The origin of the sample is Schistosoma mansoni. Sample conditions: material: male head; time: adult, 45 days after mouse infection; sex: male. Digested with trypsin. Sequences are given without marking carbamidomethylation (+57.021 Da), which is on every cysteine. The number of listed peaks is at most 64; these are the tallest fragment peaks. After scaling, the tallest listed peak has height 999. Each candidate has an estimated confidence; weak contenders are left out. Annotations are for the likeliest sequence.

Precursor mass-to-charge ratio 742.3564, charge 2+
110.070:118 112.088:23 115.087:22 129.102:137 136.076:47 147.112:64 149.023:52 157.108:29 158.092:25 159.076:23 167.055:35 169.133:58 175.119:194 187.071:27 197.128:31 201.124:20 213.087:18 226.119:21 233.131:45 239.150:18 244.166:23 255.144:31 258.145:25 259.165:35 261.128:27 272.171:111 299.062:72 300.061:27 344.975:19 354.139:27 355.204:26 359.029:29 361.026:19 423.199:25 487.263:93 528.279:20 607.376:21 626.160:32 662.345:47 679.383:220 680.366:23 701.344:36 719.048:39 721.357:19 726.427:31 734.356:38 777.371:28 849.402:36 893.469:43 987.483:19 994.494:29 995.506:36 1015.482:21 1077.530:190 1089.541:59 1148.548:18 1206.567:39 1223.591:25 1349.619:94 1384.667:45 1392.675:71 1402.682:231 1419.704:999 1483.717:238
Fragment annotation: 175.119 y(1), 272.171 y(2), 679.383 y(5), 893.469 y(7), 1223.591 y(10), 261.128 b(2), 157.108 y(1)-H2O, 158.092 y(1)-NH3, 255.144 y(2)-NH3, 662.345 y(5)-NH3, 777.371 y(6)-NH3, 1206.567 y(10)-NH3, 197.128 b(2)-CH4SO, 1148.548 b(10)-CH4SO, 233.131 a(2), 1483.717 precursor, 110.070 Imm-H, 112.088 Imm-R-NH3
Candidate peptides:
* M(ox)LSNEVDNHRPR, probability 0.90
Formula: C59H98N22O21S
Theoretical neutral mass: 1482.6998 Da
Error: -1.0 ppm
Bonds covered: 5 of 11
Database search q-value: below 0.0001
Species: Schistosoma mansoni
Neutral mass: 1482.698 Da